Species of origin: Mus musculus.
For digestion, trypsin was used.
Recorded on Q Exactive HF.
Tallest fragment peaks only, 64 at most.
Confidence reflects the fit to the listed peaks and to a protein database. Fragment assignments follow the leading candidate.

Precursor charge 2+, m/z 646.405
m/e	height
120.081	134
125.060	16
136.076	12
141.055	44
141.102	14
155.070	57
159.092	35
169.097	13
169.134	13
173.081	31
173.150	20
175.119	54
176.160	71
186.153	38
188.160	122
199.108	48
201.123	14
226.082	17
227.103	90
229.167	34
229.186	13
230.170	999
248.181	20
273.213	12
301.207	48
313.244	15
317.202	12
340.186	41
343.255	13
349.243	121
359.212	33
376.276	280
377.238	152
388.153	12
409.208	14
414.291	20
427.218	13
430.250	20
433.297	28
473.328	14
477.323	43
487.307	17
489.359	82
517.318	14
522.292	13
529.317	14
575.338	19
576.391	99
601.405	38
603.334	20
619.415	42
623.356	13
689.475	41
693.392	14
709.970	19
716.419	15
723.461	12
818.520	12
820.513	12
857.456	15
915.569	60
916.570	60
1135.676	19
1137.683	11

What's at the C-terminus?
K, that is, lysine.

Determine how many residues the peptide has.
Residue count: 7.

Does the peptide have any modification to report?
Yes, this peptide carries a TMT 6/10/11-plex tag on the N-terminus and a TMT 6/10/11-plex tag on K7.

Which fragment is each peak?
120.081 -> F immonium; 230.170 -> cleaved tag; 340.186 -> int PEL; 349.243 -> a1; 376.276 -> y1; 377.238 -> b1; 427.218 -> int PELS; 489.359 -> y2; 575.338 -> a3; 576.391 -> y3; 603.334 -> b3; 689.475 -> y4; 716.419 -> b4; 818.520 -> y5; 915.569 -> y6; 916.570 -> y6 M+1

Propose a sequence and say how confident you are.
{"(tmt)-FPELSLK(tmt)": "near certain"}

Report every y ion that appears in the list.
y1, y2, y3, y4, y5 and y6.

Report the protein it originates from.
Deaminated glutathione amidase (Nit1, Q8VDK1), residues 204 to 210.

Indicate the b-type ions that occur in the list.
b1, b3 and b4.

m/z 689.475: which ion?
That peak, m/z 689.475, is y4: the last 4 residues (LSLK), charge 1+.